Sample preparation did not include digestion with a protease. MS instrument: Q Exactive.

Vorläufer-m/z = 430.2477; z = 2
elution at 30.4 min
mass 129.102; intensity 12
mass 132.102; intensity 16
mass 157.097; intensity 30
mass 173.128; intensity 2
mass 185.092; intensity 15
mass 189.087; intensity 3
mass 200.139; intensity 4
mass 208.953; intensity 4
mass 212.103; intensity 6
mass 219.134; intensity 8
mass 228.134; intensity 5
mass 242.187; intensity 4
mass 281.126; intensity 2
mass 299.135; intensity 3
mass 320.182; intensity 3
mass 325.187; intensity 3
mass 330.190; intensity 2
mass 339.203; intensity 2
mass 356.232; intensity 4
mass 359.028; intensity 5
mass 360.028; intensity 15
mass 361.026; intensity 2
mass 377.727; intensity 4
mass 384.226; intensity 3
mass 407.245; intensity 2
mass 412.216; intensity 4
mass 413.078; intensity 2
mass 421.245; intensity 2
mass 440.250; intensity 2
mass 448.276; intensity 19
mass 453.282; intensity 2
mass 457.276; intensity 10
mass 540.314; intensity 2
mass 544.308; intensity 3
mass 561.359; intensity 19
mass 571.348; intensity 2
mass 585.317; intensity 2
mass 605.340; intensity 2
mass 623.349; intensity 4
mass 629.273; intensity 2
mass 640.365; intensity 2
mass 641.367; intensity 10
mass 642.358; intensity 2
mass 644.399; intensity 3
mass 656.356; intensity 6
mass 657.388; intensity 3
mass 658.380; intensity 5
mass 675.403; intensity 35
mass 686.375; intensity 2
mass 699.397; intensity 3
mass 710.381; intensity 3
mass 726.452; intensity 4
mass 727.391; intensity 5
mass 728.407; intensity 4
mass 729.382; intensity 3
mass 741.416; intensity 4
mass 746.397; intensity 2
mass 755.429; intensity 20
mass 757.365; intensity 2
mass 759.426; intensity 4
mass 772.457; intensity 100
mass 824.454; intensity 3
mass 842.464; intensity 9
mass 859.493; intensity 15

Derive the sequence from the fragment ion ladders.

The neutral mass is 858.481 Da for the 2+ precursor at m/z 430.2477.

The y series goes from the C-terminus, and its starting value is water plus a proton (19.018):
y1 132.102: +113.084 = L/I
y2 219.134: +87.032 = S
y3 320.182: +101.048 = T
y4 448.276: +128.094 = K
y5 561.359: +113.083 = L/I
y6 675.403: +114.044 = N
y7 772.457: +97.054 = P
From the last y ion up to MH+: 87.03 = S

We read the b series from the N-terminus, starting from a proton (1.007):
b2 185.092: +184.085 = a gap consistent with P + S
b3 299.135: +114.043 = N
b4 412.216: +113.081 = L/I
b5 540.314: +128.098 = K
b6 641.367: +101.053 = T
Mass difference, last b ion to MH+ minus H2O: 200.11 = a gap consistent with L/I + S, or T + V

The matched peptide reads SPNLKTSL and has a calculated mass of 858.481 Da. The mass differences alone cannot distinguish L from I.

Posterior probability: 99%
Peaks accounted for:
| m/z | ion |
|---|---|
| 132.102 | y1 |
| 157.097 | a2 |
| 185.092 | b2 |
| 189.087 | internal-TS |
| 200.139 | internal-NL-CO |
| 212.103 | internal-PN |
| 219.134 | y2 |
| 228.134 | internal-NL |
| 242.187 | internal-LK |
| 281.126 | b3-H2O |
| 299.135 | b3 |
| 320.182 | y3 |
| 325.187 | internal-PNL |
| 356.232 | internal-NLK |
| 377.727 | y7-H2O++ |
| 384.226 | a4 |
| 412.216 | b4 |
| 421.245 | precursor-H2O++ |
| 448.276 | y4 |
| 453.282 | internal-PNLK |
| 457.276 | internal-NLKT |
| 540.314 | b5 |
| 561.359 | y5 |
| 623.349 | b6-H2O |
| 641.367 | b6 |
| 657.388 | y6-H2O |
| 658.380 | y6-NH3 |
| 675.403 | y6 |
| 710.381 | b7-H2O |
| 755.429 | y7-NH3 |
| 772.457 | y7 |
| 859.493 | precursor |